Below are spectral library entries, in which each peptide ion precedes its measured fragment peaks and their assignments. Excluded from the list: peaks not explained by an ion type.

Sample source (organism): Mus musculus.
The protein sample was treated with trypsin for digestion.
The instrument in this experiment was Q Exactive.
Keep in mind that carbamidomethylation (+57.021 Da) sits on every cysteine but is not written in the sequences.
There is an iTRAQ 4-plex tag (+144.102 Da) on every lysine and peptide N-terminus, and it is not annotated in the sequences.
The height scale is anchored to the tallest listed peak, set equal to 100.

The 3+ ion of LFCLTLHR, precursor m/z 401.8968
> (110.0710) 38 "H immonium"
> (112.0870) 4 "R-NH3 immonium"
> (120.0810) 41 "F immonium"
> (133.0430) 24 "C(cam) immonium"
> (145.1080) 42 "intact tag"
> (156.5930) 9 "y2++"
> (157.1080) 3 "y1-H2O"
> (158.0920) 16 "y1-NH3"
> (175.1190) 100 "y1"
> (213.1350) 3 "y3++"
> (223.1550) 5 "int. LH-CO"
> (230.1980) 13 "a1"
> (251.1500) 13 "int. LH"
> (258.1930) 37 "b1"
> (294.1670) 7 "y2-H2O"
> (295.1510) 23 "y2-NH3"
> (312.1770) 44 "y2"
> (352.1970) 6 "int. TLH"
> (377.2660) 3 "a2"
> (405.2620) 22 "b2"
> (408.2340) 6 "y3-NH3"
> (425.2620) 43 "y3"
> (508.2980) 5 "y4-H2O"
> (509.2820) 6 "y4-NH3"
> (526.3090) 40 "y4"
> (537.2970) 22 "a3"
> (565.2930) 21 "b3"
> (639.3930) 7 "y5"
> (761.4150) 3 "b5-H2O"
Certainty: 99%

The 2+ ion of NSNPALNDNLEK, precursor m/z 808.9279
> (145.1080) 50 "intact tag"
> (231.1570) 3 "a1"
> (259.1520) 16 "b1"
> (291.2150) 100 "y1"
> (346.1830) 8 "b2"
> (402.2470) 7 "y2-H2O"
> (420.2570) 22 "y2"
> (432.2330) 9 "a3"
> (442.2170) 8 "b3-H2O"
> (460.2270) 31 "b3"
> (511.2510) 6 "int. PALND"
> (533.3390) 12 "y3"
> (557.2810) 13 "b4"
> (600.3220) 4 "a5"
> (611.2900) 6 "b5-NH3"
> (628.3190) 15 "b5"
> (630.3610) 5 "y4-NH3"
> (647.3870) 17 "y4"
> (744.3960) 5 "y5-H2O"
> (762.4120) 6 "y5"
> (876.4580) 9 "y6"
> (989.5410) 10 "y7"
> (1157.6219) 11 "y9"
Certainty: 99%

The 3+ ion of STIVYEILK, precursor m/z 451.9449
> (102.0550) 13 "E immonium"
> (136.0760) 90 "Y immonium"
> (145.1080) 20 "intact tag"
> (197.1280) 5 "int. TI-H2O"
> (199.1800) 5 "int. IL-CO"
> (215.1390) 8 "int. TI"
> (227.1750) 3 "int. IL"
> (232.1410) 7 "b1"
> (265.1180) 7 "int. YE-CO"
> (291.2140) 96 "y1"
> (293.1130) 11 "int. YE"
> (305.1940) 2 "a2"
> (315.1780) 9 "b2-H2O"
> (333.1880) 46 "b2"
> (404.2980) 100 "y2"
> (418.2780) 29 "a3"
> (428.2620) 12 "b3-H2O"
> (446.2730) 82 "b3"
> (517.3450) 8 "a4"
> (517.3830) 27 "y3"
> (545.3410) 74 "b4"
> (628.4140) 9 "y4-H2O"
> (646.4250) 10 "y4"
> (680.4100) 4 "a5"
> (708.4050) 12 "b5"
> (809.4830) 2 "y5"
> (837.4480) 8 "b6"
Certainty: 99%

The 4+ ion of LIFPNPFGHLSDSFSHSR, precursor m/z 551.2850
> (110.0710) 57 "H immonium"
> (120.0810) 100 "F immonium"
> (145.1080) 37 "intact tag"
> (175.1190) 33 "y1"
> (230.1980) 11 "a1"
> (258.1930) 29 "b1"
> (262.1520) 10 "y2"
> (308.1720) 9 "int. GHL"
> (360.6730) 8 "y6++"
> (371.2780) 43 "b2"
> (399.2080) 13 "y3"
> (486.2430) 26 "y4"
> (490.3510) 21 "a3"
> (518.3450) 60 "b3"
> (586.7740) 10 "y10++"
> (606.2790) 9 "y11-H2O++"
> (633.3080) 14 "y5"
> (688.8210) 10 "y12++"
> (720.3460) 23 "y6"
> (729.4400) 25 "b5"
> (835.3710) 16 "y7"
> (922.3990) 42 "y8"
> (1035.4840) 41 "y9"
> (1229.5560) 9 "y11"
Certainty: 99%